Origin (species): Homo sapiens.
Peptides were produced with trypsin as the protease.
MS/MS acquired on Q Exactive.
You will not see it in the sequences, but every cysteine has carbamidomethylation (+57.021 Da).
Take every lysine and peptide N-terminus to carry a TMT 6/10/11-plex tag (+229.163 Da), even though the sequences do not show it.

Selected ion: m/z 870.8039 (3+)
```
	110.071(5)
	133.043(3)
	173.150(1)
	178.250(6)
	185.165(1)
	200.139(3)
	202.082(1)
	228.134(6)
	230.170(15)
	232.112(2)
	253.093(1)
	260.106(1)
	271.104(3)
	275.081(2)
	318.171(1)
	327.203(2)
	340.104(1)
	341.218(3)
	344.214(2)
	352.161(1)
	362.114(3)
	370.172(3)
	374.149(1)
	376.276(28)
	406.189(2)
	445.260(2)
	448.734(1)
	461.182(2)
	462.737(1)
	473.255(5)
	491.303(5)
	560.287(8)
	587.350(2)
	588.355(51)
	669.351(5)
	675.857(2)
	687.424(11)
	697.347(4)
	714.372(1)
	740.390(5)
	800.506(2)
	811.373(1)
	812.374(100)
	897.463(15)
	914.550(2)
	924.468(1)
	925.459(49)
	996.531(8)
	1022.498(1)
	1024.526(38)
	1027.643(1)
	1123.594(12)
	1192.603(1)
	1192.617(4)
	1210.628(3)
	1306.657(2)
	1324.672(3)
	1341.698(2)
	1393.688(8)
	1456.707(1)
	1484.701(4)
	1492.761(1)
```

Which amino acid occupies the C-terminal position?
Lysine, i.e. K.

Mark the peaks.
376.276 y1 | 491.303 y2 | 588.355 y3 | 687.424 y4 | 800.506 y5 | 914.550 y6 | 1027.643 y7 | 344.214 b1 | 473.255 b2 | 560.287 b3 | 697.347 b4 | 812.374 b5 | 925.459 b6 | 1024.526 b7 | 1123.594 b8 | 1210.628 b9 | 1324.672 b10 | 1484.701 b11 | 1192.617 b9-H2O | 1306.657 b10-H2O | 445.260 a2 | 669.351 a4 | 897.463 a6 | 996.531 a7 | 1456.707 a11 | 200.139 internal IN-CO | 202.082 internal SN | 228.134 internal IN | 232.112 internal CV-CO | 253.093 internal HD | 260.106 internal CV | 275.081 internal NC | 327.203 internal VIN | 341.218 internal INL | 362.114 internal SNC | 374.149 internal NCV | 461.182 internal VSNC | 110.071 imm(H) | 133.043 imm(C(cam)) | 230.170 tag ion

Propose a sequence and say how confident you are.
NESHDIVVSNCVINLVPDK
Estimated confidence: 99%

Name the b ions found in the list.
b1, b2, b3, b4, b5, b6, b7, b8, b9, b10 and b11.